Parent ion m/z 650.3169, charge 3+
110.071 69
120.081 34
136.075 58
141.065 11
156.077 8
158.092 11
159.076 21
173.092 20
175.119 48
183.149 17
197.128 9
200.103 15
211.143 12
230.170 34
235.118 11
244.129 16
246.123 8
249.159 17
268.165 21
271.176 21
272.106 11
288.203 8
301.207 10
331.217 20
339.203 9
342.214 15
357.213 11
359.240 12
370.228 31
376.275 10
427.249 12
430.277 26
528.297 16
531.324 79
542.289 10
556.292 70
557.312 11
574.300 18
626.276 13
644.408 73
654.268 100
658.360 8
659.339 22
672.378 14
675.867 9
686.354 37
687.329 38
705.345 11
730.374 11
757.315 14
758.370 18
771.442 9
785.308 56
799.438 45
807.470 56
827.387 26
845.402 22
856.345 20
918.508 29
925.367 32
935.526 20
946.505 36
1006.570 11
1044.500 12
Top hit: [TMT6plex]-AS[Phospho]GEMASAQYITAALR
Match probability: 99%
Modifications: a TMT 6/10/11-plex tag on the N-terminus and phosphorylation on S2; Molecular formula: C77[13C]4H135N21[15N]O29PS; Calculated mass: 1947.9328 Da; Precursor mass error: -2.0 ppm; Explained intensity: 66%; Backbone bonds with an ion: 13 of 15; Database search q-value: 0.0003
Fragment ions:
110.071 69 ?
120.081 34 ?
136.075 58 immonium Y
141.065 11 int AS-H2O
156.077 8 ?
158.092 11 y1-NH3+
159.076 21 int AS
173.092 20 int TA
175.119 48 y1+
183.149 17 ?
197.128 9 ?
200.103 15 int AQ
211.143 12 ?
230.170 34 tag ion
235.118 11 ?
244.129 16 int TAA
246.123 8 ?
249.159 17 ?
268.165 21 ?
271.176 21 y2-NH3+
272.106 11 ?
288.203 8 y2+
301.207 10 b1+
331.217 20 ?
339.203 9 ?
342.214 15 y3-NH3+
357.213 11 int ITAA
359.240 12 y3+
370.228 31 b2-H3PO4+
376.275 10 ?
427.249 12 b3-H3PO4+
430.277 26 y4+
528.297 16 ?
531.324 79 y5+
542.289 10 ?
556.292 70 b4-H3PO4+
557.312 11 ?
574.300 18 ?
626.276 13 a4+
644.408 73 y6+
654.268 100 b4+
658.360 8 ?
659.339 22 ?
672.378 14 ?
675.867 9 ?
686.354 37 ?
687.329 38 b5-H3PO4+
705.345 11 ?
730.374 11 ?
757.315 14 a5+
758.370 18 b6-H3PO4+
771.442 9 ?
785.308 56 b5+
799.438 45 ?
807.470 56 y7+
827.387 26 ?
845.402 22 b7-H3PO4+
856.345 20 b6+
918.508 29 y8-NH3+
925.367 32 b7-H2O+
935.526 20 y8+
946.505 36 ?
1006.570 11 y9+
1044.500 12 b9-H3PO4+

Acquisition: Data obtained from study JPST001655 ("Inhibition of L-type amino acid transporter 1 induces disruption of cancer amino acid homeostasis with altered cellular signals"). Sample from Homo sapiens. Sample details: material: biliary tract cancer cells; strain: KKU-100; time: 30 min; extract: Fe(III)-IMAC phosphopeptide enrichment. The protein sample was treated with trypsin for digestion. Note that the instrument was Q Exactive.